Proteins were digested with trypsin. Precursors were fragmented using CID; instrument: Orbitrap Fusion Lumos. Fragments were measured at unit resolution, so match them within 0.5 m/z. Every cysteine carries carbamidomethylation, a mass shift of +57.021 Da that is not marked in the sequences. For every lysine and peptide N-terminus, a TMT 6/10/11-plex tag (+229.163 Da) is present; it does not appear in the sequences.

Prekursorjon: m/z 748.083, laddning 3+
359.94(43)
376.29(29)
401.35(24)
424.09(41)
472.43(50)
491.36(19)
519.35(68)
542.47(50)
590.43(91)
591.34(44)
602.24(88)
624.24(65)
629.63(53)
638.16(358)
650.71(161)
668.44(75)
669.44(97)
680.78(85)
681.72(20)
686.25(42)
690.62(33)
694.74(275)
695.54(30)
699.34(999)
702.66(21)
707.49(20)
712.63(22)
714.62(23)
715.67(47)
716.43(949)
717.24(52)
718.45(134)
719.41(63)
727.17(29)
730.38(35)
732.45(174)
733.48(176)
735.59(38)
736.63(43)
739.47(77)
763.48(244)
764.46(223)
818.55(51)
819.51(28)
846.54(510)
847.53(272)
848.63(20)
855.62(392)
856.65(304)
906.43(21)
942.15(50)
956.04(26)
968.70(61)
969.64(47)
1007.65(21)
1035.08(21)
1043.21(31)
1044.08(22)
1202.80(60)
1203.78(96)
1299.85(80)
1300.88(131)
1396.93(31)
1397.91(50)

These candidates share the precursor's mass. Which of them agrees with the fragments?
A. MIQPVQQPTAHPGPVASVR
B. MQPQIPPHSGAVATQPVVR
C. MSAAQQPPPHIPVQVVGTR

Which one? C, MSAAQQPPPHIPVQVVGTR.

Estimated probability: 0.99
Annotation:
ion	m/z
a3	491.36
b3	519.35
b4	590.43
b4 isotope	591.34
y11^2+	602.24
b10^2+	638.16
y12^2+	650.71
b11^2+	694.74
y13^2+	699.34
b5	718.45
b5 isotope	719.41
b6	846.54
b6 isotope	847.53
y8	855.62
y9	968.70
y9 isotope	969.64
y11	1202.80
y12	1299.85
y13	1396.93